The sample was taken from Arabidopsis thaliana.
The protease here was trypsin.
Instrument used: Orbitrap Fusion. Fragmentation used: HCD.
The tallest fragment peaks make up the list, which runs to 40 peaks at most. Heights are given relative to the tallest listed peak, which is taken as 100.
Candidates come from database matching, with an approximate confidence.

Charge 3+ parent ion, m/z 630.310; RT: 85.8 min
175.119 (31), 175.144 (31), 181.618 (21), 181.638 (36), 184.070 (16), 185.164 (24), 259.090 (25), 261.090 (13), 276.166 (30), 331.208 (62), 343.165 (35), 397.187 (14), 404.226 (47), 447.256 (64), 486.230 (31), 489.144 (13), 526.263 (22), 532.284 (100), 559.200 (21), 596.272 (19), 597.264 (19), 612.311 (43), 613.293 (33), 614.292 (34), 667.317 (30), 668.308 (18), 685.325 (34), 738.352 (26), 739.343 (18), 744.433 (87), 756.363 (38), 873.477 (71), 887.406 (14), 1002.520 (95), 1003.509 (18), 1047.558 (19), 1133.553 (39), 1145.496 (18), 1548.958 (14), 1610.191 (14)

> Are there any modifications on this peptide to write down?
Nope.

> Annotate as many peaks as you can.
175.119 y1 | 276.166 y2 | 404.226 y3 | 532.284 y4 | 744.433 y6 | 873.477 y7 | 1002.520 y8 | 1133.553 y9 | 486.230 b6 | 614.292 b8 | 685.325 b9 | 756.363 b10 | 887.406 b11 | 1145.496 b13 | 397.187 b5-H2O | 596.272 b8-H2O | 597.264 b8-NH3 | 667.317 b9-H2O | 738.352 b10-H2O | 739.343 b10-NH3 | 259.090 internal EE | 261.090 internal ME

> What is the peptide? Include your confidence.
QAASGAGAAAMEELVQQTR (confidence 0.99)

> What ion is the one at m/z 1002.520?
m/z 1002.520: y8, the last 8 residues (EELVQQTR), charge 1+.

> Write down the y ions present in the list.
y1, y2, y3, y4, y6, y7, y8 and y9.